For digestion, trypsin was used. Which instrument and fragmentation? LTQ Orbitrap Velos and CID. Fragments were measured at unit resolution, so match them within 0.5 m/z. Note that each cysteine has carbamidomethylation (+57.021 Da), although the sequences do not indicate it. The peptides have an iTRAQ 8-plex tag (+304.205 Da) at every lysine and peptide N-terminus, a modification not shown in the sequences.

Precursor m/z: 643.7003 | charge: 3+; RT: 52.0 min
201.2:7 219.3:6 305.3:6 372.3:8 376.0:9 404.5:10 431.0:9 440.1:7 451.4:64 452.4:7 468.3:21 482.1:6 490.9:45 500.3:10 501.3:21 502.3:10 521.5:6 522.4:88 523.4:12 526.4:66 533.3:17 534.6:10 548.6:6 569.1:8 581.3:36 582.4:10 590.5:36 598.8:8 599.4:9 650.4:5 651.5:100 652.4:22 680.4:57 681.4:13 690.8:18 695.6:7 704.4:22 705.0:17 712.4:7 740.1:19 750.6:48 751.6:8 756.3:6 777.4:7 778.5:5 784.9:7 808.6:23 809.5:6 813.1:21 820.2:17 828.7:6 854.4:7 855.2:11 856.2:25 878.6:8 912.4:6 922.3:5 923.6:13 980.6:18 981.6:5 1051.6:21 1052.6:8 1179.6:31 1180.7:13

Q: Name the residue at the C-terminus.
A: Lysine, written K.

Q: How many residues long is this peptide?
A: Residue count: 12.

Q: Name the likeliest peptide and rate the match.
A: YLVQDGAQVEAK - 0.99

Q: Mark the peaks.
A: [(376.0, "y4^2+"), (451.4, "y1"), (452.4, "y1 M+1"), (468.3, "b1"), (490.9, "b6^2+"), (522.4, "y2"), (523.4, "y2 M+1"), (526.4, "b7^2+"), (581.3, "b2 or b8-H2O^2+"), (590.5, "b8^2+"), (651.5, "y3"), (680.4, "b3"), (681.4, "b3 M+1"), (695.6, "b10-H2O^2+"), (704.4, "b10^2+"), (740.1, "b11^2+"), (750.6, "y4"), (751.6, "y4 M+1"), (808.6, "b4"), (809.5, "b4 M+1"), (878.6, "y5"), (923.6, "b5"), (980.6, "b6"), (981.6, "b6 M+1"), (1051.6, "b7"), (1052.6, "b7 M+1"), (1179.6, "b8"), (1180.7, "b8 M+1")]